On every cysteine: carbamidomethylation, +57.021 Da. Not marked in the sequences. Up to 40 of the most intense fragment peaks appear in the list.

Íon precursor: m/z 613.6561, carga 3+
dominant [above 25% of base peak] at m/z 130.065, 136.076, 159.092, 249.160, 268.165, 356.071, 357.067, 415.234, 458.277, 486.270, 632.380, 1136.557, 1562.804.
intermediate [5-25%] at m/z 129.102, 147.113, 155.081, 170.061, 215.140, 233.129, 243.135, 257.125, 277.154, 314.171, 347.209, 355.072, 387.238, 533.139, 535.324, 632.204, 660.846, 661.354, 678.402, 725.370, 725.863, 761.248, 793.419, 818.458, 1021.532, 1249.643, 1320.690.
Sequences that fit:
#1 YLLEALDDLDQQFKK [high, 99%]
Theoretical neutral mass: 1837.9462 Da
Matched intensity: 36%
Bond coverage: 9 of 14
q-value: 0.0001
Measured neutral mass: 1837.946 Da
Assignments: 249.160 a2; 136.076 immonium Y; 1136.557 y9; 1562.804 y13; 129.102 y1-H2O; 277.154 b2; 1249.643 y10; 314.171 int. LEA; 660.846 y11++; 1021.532 y8; 1320.690 y11; 147.113 y1; 793.419 y6; 678.402 y5; 725.370 y12++

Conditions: The study's record names Spodoptera frugiperda and Trichoplusia ni. Sample conditions: strain: High Five; material: cells; extract: tryptic peptides, high pH reversed-phase prefractionated; method: MaxQuant Andromeda peak list, HCD FTMS. Protein cleavage by trypsin. Charge deconvolution was applied to those fragments whose charge was readable.